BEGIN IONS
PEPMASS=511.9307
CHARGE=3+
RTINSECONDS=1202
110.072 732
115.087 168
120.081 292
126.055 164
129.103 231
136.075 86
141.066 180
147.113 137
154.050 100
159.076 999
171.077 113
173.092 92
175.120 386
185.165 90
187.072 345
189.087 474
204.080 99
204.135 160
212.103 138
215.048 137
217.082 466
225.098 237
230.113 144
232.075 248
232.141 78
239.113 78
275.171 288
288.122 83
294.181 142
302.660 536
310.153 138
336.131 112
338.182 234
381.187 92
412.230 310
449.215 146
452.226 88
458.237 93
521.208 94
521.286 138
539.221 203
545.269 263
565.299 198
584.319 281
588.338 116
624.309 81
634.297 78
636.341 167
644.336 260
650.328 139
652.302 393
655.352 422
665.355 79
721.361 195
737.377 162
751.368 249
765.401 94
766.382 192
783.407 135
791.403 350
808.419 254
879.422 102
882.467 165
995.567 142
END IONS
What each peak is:
147.113 → y1 +K
204.135 → y2 +G
275.171 → y3 +A
412.230 → y4 +H
584.319 → y6 +AT
655.352 → y7 +A
783.407 → y8 +Q
882.467 → y9 +V
995.567 → y10 +L
187.072 → b2 +DA
539.221 → b5 +QSH
652.302 → b6 +L
751.368 → b7 +V
879.422 → b8 +Q
129.103 → y1-H2O
765.401 → y8-H2O
766.382 → y8-NH3
665.355 → y13-H2O++
521.208 → b5-H2O
634.297 → b6-H2O
159.076 → a2
624.309 → a6
173.092 → int(AT)
225.098 → int(SH)
239.113 → int(TH)
310.153 → int(ATH)
338.182 → int(SHL)
381.187 → int(AATH)
110.072 → imm(H)
Candidate: DAQSHLVQAATHAGK - high, 99%
Molecular formula: C64H104N22O22
Precursor error: +0.5 ppm
Share of listed intensity explained: 50%
Backbone bonds with an ion: 10 of 14
Species: Echinococcus multilocularis

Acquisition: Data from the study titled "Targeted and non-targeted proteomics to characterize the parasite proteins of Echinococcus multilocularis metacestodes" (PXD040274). Source organism: Echinococcus multilocularis. Sample conditions: material: metacestode vesicle tissue; method: nanoLC C18, Q Exactive, data-dependent label-free. Digestion was done with trypsin. Ions fragmented via HCD.